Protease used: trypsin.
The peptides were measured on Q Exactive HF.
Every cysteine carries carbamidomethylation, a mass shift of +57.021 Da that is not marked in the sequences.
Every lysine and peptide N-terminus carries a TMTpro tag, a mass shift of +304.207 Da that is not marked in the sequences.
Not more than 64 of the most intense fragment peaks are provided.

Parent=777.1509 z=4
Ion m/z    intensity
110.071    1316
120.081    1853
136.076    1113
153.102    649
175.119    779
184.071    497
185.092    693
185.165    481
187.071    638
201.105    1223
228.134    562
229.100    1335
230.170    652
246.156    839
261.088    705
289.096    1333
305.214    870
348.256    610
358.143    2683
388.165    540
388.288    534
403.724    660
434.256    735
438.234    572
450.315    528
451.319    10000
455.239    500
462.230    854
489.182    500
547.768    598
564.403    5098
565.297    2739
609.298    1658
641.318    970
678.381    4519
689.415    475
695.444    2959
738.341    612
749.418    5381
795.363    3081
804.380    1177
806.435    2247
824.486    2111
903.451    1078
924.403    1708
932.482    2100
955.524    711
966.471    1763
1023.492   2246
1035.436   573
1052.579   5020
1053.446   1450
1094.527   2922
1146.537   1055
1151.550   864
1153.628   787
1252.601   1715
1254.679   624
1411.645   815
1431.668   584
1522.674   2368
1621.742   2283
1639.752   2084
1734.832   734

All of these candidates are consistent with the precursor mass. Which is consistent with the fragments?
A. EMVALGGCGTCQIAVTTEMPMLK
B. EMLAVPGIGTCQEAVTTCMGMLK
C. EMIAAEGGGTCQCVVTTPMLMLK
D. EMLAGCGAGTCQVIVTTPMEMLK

D

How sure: 0.99
Labelled peaks:
mz,ion
201.105,internal PM-CO
228.134,internal QV
229.100,internal PM
261.088,internal ME
289.096,internal CQ
305.214,cleaved tag
358.143,internal PME
388.165,internal CQV
434.256,b1
451.319,y1
489.182,internal PMEM
564.403,y2
565.297,b2
678.381,b3
695.444,y3
749.418,b4
806.435,b5
824.486,y4
955.524,y5
966.471,b6
1023.492,b7
1052.579,y6
1094.527,b8
1151.550,b9
1153.628,y7
1252.601,b10
1254.679,y8
1522.674,b12-H2O
1621.742,b13-H2O
1639.752,b13
1734.832,b14-H2O